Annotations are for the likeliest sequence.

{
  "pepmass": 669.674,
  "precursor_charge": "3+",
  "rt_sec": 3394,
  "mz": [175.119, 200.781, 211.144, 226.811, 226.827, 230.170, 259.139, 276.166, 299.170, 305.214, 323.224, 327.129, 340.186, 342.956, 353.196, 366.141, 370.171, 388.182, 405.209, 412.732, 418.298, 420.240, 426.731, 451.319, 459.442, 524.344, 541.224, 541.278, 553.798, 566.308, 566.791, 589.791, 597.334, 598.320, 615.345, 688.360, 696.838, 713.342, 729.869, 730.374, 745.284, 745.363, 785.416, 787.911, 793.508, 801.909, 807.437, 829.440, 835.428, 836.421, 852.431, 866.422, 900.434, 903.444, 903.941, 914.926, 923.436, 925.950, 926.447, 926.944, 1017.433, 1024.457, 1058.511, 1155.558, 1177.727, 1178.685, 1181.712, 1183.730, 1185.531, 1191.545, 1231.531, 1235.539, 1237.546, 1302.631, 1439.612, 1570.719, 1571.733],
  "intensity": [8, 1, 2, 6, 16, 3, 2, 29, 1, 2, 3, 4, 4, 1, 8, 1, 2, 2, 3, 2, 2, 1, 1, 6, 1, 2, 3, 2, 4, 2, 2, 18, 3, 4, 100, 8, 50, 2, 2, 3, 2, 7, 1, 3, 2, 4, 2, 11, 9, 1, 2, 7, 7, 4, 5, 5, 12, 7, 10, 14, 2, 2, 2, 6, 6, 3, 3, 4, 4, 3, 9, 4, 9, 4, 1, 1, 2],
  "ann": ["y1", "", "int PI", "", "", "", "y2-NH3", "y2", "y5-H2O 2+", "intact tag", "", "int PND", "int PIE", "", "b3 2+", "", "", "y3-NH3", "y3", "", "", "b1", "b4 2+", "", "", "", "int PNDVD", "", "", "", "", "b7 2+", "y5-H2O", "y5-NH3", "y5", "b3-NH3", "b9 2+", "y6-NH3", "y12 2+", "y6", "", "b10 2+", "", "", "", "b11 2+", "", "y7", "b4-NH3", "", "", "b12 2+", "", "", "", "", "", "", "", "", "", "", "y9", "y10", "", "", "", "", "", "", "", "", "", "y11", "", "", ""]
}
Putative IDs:
  [+304.2071]-S[+27.9949]ERFPNDVDPIETR, probability 0.90
Chemical formula: C80[13C]7H136N22[15N]2O30; Theoretical neutral mass: 2006.0030 Da; Bond coverage: 12 of 13; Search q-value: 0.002

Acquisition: Proteins were proteolysed with trypsin. For these measurements the instrument was Orbitrap Fusion Lumos.